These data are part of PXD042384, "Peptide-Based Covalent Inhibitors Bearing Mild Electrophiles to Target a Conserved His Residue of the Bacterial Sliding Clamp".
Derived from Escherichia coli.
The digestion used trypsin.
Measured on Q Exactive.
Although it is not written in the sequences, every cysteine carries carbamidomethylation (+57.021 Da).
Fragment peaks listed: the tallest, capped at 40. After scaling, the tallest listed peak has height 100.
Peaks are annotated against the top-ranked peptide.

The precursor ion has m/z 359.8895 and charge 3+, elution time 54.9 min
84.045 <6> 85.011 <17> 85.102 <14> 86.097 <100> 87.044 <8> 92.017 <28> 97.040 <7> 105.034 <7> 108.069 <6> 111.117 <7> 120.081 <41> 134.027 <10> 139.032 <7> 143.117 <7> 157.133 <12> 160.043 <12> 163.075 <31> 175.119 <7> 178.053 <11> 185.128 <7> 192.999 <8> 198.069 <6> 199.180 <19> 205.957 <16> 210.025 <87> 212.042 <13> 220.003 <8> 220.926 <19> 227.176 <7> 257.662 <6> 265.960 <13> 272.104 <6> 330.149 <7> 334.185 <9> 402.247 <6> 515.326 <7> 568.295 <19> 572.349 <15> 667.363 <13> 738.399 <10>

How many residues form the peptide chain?
Length: 10 residues.

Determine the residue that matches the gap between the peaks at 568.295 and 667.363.
They sit 99.068 apart, and that matches valine (V) (residue mass 99.068).

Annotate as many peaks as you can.
y1: 175.119
y5: 568.295
y6: 667.363
y6++: 334.185
y7: 738.399
b2: 227.176
a2: 199.180
immonium Q-NH3: 84.045
immonium L/I: 86.097

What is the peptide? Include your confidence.
1. IILAVGQHAR	99%

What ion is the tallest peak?
Ion: immonium L/I. m/z: 86.097. Corresponds to the immonium ion of leucine or isoleucine.

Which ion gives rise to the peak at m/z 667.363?
It is y6 at m/z 667.363: the last 6 residues (VGQHAR), charge 1+.

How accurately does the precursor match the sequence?
The calculated m/z equals 359.8891; accordingly, the error equals +1.1 ppm.